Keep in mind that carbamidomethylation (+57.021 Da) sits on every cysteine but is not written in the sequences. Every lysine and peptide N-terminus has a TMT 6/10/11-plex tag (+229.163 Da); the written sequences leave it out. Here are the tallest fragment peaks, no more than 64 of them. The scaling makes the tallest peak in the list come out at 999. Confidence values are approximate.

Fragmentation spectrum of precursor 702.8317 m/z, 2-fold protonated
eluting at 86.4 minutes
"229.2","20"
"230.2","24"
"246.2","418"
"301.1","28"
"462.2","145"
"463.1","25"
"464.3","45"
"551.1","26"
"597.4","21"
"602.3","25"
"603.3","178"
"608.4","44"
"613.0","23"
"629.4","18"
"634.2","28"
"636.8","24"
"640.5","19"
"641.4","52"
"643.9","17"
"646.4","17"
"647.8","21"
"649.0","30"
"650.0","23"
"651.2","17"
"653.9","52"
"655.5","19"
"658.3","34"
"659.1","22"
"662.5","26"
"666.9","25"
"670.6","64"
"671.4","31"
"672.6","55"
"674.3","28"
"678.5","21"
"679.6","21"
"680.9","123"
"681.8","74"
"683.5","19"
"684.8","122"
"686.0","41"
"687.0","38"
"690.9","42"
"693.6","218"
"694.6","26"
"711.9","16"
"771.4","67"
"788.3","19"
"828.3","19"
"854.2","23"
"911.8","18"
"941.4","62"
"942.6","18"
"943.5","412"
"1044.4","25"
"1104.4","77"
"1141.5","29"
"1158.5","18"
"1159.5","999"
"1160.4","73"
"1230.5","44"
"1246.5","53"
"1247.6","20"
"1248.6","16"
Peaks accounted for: 246.2 y2, 462.2 y4, 634.2 y6, 941.4 y9, 1104.4 y10, 301.1 b1, 464.3 b2, 608.4 b4, 771.4 b5, 943.5 b7, 1044.4 b8, 1159.5 b9, 1230.5 b10, 1141.5 b9-H2O, 693.6 precursor-H2O^2, 463.1 y4 13C, 1160.4 b9 13C
Candidate peptides:
1) AYSGYGDTDAR | 99%
Formula: C57[13C]4H90N15[15N]O22
Calculated mass: 1403.6520 Da
Error: -2.3 ppm
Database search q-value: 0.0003
Species: Rattus norvegicus
Neutral mass: 1403.649 Da
Peptide ends: one end was not made by the enzyme
Residues whose order the peaks leave open: S3-G4, G6-D7

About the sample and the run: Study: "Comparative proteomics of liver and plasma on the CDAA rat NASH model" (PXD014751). The biological source of the sample is Rattus norvegicus. Conditions of this sample: strain: Han Wistar (RjHan:WI); time: 12 weeks on diet; diet: CDAA and CSAA animals mixed in one TMT plex. Enzyme: trypsin. The measurements used Orbitrap Fusion Lumos as the mass spectrometer and CID for fragmentation. Fragment masses are of low resolution, good to about 0.5 m/z.